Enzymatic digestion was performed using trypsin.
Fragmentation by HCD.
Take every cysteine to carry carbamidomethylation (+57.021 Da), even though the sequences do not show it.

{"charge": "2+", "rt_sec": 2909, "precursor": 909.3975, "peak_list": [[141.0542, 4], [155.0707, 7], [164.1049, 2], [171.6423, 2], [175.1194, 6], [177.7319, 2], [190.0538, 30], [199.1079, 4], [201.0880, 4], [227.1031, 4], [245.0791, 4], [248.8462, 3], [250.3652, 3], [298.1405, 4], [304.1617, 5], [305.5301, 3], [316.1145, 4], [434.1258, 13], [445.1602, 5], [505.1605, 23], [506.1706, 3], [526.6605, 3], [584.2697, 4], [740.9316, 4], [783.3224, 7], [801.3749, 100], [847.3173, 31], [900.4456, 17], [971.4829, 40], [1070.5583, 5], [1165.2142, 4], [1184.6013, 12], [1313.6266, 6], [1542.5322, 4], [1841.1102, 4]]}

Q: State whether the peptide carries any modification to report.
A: Reportable modification: yes; carbamylation on the N-terminus and oxidation on M1.

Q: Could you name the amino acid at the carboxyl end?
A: R (arginine).

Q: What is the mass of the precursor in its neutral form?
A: 1816.780 Da, i.e. (m/z − 1.00728) × 2.

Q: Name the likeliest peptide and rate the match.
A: [+43.0058]-M[+15.9949]QDAENVAVPEAAEER (prob. 90%)

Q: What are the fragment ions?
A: 175.12 [y1] | 199.11 [int(PE-28)] | 201.09 [int(AE)] | 227.10 [int(PE)] | 298.14 [int(PEA)] | 304.16 [y2] | 316.11 [int(DAE)] | 434.13 [b3] | 801.37 [y7] | 847.32 [b7] | 900.45 [y8] | 971.48 [y9] | 1070.56 [y10] | 1184.60 [y11] | 1313.63 [y12]

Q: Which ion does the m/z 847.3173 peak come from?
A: What appears at m/z 847.3173 is b7, namely the first 7 residues (MQDAENV), charge 1+.

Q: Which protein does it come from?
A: Eukaryotic translation initiation factor 3 subunit B (EIF3B, P55884), residues 1 to 16.

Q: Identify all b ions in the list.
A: b3 and b7.

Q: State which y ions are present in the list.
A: y1, y2, y7, y8, y9, y10, y11 and y12.